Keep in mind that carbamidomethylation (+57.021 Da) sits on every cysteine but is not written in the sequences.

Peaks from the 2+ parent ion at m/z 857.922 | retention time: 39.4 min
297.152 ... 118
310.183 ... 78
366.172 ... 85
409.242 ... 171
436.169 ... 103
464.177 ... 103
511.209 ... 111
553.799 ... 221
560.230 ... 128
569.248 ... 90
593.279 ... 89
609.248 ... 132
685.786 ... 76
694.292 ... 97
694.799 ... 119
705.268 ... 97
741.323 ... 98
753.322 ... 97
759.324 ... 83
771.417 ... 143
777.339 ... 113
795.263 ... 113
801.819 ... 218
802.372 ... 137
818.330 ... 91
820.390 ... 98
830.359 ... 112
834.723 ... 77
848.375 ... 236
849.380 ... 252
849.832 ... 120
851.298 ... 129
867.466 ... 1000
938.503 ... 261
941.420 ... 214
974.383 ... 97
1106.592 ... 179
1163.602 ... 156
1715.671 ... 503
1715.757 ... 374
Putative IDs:
1. ETYSAGPAAPPPISGGSR, 60%
Assigned peaks: 867.47 y9 | 938.50 y10 | 849.38 b9 isotope | 848.38 b9 | 553.80 y12 2+ | 1106.59 y12 | 1163.60 y13 | 609.25 b6 | 297.15 internal AGPA | 777.34 b8 | 830.36 b9-H2O | 759.32 b8-H2O

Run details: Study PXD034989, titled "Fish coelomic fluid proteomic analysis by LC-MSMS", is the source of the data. Enzyme used for proteolysis: trypsin. Instrument used: timsTOF Pro.